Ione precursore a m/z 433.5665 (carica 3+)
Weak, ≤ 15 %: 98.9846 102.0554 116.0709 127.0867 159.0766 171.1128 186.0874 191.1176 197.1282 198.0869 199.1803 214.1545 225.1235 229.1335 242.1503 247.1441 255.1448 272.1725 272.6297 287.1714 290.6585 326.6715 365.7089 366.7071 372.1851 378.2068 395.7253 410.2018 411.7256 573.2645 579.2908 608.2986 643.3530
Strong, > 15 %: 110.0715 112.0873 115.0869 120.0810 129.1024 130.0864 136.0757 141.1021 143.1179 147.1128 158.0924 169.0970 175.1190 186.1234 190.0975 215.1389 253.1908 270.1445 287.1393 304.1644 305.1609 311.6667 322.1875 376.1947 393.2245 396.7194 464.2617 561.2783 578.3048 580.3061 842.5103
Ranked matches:
1. TK(cam)TGYINAAFR	weak
2. (cam)-TKTGYINAAFR	very weak
Precursor neutral mass: 1297.678 Da
Interpreted peaks, assuming the first: 175.1190 (y1); 136.0757 (Y immonium); 120.0810 (F immonium); 270.1445 (b2-NH3); 158.0924 (y1-NH3); 578.3048 (y5); 393.2245 (y3); 464.2617 (y4); 322.1875 (y2); 561.2783 (y5-NH3); 305.1609 (y2-NH3); 112.0873 (R-NH3 immonium); 580.3061 (a5); 376.1947 (y3-NH3); 186.0874 (internal-NA); 287.1714 (b2); 159.0766 (internal-TG); 608.2986 (b5)

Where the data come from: Peptides were produced with trypsin as the protease. Tandem mass spectra were obtained by HCD.